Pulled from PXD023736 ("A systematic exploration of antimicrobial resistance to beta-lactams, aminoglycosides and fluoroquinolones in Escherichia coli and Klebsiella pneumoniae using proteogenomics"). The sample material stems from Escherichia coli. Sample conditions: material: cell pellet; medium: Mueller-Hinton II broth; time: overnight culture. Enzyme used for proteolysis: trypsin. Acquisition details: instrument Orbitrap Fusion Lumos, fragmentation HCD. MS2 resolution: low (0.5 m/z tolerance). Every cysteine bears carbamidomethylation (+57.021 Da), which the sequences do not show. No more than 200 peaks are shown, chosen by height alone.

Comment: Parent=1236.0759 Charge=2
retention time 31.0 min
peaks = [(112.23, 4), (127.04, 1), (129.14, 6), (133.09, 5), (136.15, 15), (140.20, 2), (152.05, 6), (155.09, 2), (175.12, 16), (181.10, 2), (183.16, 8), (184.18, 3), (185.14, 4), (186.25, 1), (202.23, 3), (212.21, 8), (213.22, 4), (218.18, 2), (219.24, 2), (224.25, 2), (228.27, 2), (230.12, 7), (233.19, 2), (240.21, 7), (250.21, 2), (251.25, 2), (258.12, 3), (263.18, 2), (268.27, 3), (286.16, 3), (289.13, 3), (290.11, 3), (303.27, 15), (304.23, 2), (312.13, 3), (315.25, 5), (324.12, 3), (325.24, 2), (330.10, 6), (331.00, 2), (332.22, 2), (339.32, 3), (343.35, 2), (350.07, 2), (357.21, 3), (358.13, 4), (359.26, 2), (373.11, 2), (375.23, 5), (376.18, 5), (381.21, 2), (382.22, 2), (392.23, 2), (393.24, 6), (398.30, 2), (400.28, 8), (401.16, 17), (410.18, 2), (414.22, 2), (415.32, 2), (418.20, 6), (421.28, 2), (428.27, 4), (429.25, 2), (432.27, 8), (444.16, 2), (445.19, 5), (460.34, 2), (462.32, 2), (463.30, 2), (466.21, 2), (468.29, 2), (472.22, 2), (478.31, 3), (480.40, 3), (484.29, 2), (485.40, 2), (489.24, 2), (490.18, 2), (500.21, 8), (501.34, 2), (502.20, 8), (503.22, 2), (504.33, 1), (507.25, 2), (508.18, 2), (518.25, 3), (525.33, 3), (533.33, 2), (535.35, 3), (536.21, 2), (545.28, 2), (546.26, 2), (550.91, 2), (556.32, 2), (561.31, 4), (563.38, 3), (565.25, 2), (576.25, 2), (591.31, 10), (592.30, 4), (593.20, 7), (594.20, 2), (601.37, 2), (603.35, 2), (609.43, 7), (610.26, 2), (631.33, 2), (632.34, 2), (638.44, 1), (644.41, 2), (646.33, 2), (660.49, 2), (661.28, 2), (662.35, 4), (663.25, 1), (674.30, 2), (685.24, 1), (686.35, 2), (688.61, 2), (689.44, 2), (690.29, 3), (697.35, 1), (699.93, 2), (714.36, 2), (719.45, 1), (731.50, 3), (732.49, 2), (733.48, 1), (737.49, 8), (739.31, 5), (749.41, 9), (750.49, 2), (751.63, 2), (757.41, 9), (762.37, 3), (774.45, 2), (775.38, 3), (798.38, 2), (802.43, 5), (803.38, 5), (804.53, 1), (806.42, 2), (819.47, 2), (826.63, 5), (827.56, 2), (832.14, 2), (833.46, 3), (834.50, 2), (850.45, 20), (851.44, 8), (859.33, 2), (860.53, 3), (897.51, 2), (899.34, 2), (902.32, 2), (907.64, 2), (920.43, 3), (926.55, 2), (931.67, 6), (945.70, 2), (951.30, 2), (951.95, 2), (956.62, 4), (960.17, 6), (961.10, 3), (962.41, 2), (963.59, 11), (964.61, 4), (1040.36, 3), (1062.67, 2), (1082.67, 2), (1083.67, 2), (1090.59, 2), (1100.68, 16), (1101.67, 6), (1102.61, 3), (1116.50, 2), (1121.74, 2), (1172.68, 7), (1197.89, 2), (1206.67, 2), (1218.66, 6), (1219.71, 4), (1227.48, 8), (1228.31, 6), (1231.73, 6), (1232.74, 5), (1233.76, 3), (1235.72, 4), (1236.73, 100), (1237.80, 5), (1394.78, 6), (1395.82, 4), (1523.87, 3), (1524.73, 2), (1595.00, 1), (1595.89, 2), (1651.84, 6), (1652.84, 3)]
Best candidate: QTYCGPIGAEYMHITSTEEKR, probability 99%
PTMs: only the fixed ones
Chemical formula: C105H163N29O36S2
Precursor mass error: +4.7 ppm
Explained intensity: 31%
Bond coverage: 17 of 20
Observed mass: 2470.137 Da
Peak labels: 175.12 y1+, 303.27 y2+, 432.27 y3+, 561.31 y4+, 662.35 y5+, 749.41 y6+, 850.45 y7+, 963.59 y8+, 1100.68 y9+, 1231.73 y10+, 1394.78 y11+, 1523.87 y12+, 1651.84 y14+, 931.67 y16++, 960.17 y17++, 1121.74 y19++, 230.12 b2+, 393.24 b3+, 610.26 b5+, 414.22 y3-H2O+, 833.46 y7-NH3+, 212.21 b2-H2O+, 375.23 b3-H2O+, 593.20 b5-NH3+, 690.29 b6-NH3+, 803.38 b7-NH3+, 859.33 b8-H2O+, 202.23 a2+, 920.43 a9+, 1227.48 precursor-H2O++, 136.15 Y immonium, 594.20 b5-NH3+ 13C, 663.25 y5+ 13C, 750.49 y6+ 13C, 804.53 b7-NH3+ 13C, 834.50 y7-NH3+ 13C, 851.44 y7+ 13C, 964.61 y8+ 13C, 1101.67 y9+ 13C, 1232.74 y10+ 13C, 1395.82 y11+ 13C, 1524.73 y12+ 13C, 1652.84 y14+ 13C